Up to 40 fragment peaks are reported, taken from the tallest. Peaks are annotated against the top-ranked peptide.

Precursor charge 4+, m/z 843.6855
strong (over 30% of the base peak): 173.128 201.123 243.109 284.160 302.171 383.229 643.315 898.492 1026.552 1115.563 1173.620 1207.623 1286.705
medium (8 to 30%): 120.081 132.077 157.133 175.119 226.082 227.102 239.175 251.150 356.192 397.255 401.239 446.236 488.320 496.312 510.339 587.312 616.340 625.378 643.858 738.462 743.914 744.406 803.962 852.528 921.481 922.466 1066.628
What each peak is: immonium F at 120.081, b_2-17 at 226.082, b_2 at 243.109, b_3 at 356.192, y_3 at 397.255, y_4 at 510.339, y_7 at 852.528, y_9 at 1066.628
Suggested sequence: NQLTFNQIALEEAGRYAAEDADVTLQLHLK (60%)
Observed mass: 3370.713 Da

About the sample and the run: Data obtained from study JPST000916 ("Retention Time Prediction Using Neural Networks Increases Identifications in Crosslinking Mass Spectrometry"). The sample was taken from Escherichia coli. Protein digestion was performed with trypsin. Spectrometer: Q Exactive.